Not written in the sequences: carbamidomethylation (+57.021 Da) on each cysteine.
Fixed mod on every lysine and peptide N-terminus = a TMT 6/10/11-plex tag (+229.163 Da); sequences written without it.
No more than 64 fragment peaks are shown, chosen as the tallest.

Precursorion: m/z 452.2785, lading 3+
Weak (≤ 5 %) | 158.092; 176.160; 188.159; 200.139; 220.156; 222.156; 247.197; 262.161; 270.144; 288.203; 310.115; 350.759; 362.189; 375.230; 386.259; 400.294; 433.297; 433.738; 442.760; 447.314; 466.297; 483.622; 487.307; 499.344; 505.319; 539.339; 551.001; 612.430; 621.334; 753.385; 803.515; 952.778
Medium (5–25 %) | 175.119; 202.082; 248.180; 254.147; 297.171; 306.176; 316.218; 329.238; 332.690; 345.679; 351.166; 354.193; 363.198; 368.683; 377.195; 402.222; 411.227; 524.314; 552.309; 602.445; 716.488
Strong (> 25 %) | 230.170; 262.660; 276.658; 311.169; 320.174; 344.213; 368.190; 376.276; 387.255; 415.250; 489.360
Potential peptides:
1. NAHSNILK: 99%
Modified residues: only the fixed ones | Molecular formula: C54[13C]8H105N15[15N]2O16 | Calculated mass: 1353.8134 Da | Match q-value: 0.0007 | Protein match: MICOS complex subunit MIC60 (IMMT, Q16891) | Residues: 250-257 | Species: Homo sapiens | Peptide ends: one end was not made by the enzyme
Ion assignments:
202.08	internal-SN
230.17	whole tag
276.66	b3^2
311.17	b4-18^2
316.22	a1
320.17	b4^2
344.21	b1
368.19	b5-18^2
368.68	b5-17^2
376.28	y1
377.20	b5^2
387.26	a2
415.25	b2
433.74	b6^2
489.36	y2
524.31	a3
552.31	b3
602.45	y3
621.33	b4-18
716.49	y4
753.39	b5
803.52	y5

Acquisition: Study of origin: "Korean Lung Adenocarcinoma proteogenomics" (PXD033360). The sample originates from Homo sapiens. Sample details: material: lung tissue; clinical group: never-smoker lung adenocarcinoma without EGFR or ALK alteration; extract: tryptic peptides, high-pH reversed-phase fraction, global proteome; fraction: 6. Digestion enzyme: trypsin. Which instrument and fragmentation? Q Exactive and HCD.